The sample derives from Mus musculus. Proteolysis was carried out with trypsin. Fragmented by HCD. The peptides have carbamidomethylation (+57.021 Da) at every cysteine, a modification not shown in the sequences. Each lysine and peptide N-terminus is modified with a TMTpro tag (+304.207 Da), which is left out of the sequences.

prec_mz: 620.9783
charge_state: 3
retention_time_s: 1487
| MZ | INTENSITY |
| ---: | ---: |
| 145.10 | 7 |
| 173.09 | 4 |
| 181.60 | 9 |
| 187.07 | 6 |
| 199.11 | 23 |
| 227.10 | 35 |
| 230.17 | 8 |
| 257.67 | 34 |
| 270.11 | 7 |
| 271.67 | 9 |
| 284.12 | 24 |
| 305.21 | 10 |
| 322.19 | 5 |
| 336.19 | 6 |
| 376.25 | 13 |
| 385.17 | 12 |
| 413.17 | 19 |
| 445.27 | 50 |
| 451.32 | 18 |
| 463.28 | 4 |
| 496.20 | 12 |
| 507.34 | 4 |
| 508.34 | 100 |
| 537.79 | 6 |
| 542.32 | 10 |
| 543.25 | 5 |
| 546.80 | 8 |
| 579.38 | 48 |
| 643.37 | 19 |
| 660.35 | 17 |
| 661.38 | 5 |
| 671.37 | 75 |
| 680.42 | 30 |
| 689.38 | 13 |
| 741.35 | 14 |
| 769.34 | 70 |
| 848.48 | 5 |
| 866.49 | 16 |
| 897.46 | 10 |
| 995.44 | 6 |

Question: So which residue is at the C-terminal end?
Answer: It is lysine (K).

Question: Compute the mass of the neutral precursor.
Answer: 1859.913 Da, found by subtracting 1.00728 from the m/z and multiplying the difference by 3.

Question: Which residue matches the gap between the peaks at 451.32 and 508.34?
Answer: That is a gap of 57.02, so it matches glycine (G) (residue mass 57.02).

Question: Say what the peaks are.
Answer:
145.10 int. TA-CO
173.09 int. TA
187.07 int. EG
199.11 int. PE-CO
227.10 int. PE
284.12 int. PEG
305.21 whole tag
376.25 b_1
413.17 int. EPEG
445.27 b_2-H3PO4
451.32 y_1
508.34 y_2
537.79 y_8-H2O^2+
542.32 b_3-H3PO4
543.25 b_2
546.80 y_8^2+
579.38 y_3
671.37 b_4-H3PO4
680.42 y_4
741.35 a_4
769.34 b_4
848.48 y_6-H2O
866.49 y_6
897.46 b_6-H3PO4
995.44 b_6

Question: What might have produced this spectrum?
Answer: AS[Phospho]PEPEGETAGK (confidence 0.99)

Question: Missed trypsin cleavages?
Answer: No, none.

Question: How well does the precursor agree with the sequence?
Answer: The computed m/z is 620.9794; the error is therefore -1.7 ppm.

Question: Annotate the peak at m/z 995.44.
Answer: Ion: b_6. m/z: 995.44. Corresponds to the first 6 residues (ASPEPE), charge 1+.

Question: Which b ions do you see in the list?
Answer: b1, b2, b4 and b6.